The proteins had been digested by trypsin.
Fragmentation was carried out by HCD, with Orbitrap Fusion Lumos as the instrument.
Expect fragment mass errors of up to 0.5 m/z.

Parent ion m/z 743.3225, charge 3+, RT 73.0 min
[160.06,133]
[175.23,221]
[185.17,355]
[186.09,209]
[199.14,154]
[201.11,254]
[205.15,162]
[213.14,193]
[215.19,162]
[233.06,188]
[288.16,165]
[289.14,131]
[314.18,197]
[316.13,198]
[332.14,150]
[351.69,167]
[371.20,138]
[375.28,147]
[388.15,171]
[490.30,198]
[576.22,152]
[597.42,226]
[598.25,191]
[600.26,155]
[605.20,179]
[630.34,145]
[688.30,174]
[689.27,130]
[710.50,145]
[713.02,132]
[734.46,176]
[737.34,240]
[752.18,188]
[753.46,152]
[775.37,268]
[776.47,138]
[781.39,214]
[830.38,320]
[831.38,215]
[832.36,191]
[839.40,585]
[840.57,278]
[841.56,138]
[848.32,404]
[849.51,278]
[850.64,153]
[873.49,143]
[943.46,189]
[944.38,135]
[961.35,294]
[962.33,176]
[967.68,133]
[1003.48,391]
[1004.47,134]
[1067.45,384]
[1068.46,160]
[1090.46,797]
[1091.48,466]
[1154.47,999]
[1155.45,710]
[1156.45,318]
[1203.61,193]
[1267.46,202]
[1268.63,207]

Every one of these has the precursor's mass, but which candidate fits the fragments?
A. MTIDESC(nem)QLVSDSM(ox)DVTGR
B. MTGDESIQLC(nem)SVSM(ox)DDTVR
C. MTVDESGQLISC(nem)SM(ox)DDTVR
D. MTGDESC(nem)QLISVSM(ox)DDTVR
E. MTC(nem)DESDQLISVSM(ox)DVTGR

Choice C, MTVDESGQLISC(nem)SM(ox)DDTVR. The matched b and y ions number 5 for A, 10 for B, 14 for C, 11 for D and 6 for E.

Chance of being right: 99%
Annotation:
- 175.23: y1
- 375.28: y3
- 490.30: y4
- 605.20: y5
- 839.40: y7
- 1067.45: y8
- 1154.47: y9
- 1267.46: y10
- 233.06: b2
- 332.14: b3
- 576.22: b5
- 848.32: b8
- 961.35: b9
- 314.18: b3-H2O
- 830.38: b8-H2O
- 943.46: b9-H2O
- 205.15: a2
- 737.34: parent-H2O+++
- 840.57: y7 isotope
- 849.51: b8 isotope
- 944.38: b9-H2O isotope
- 962.33: b9 isotope
- 1068.46: y8 isotope
- 1155.45: y9 isotope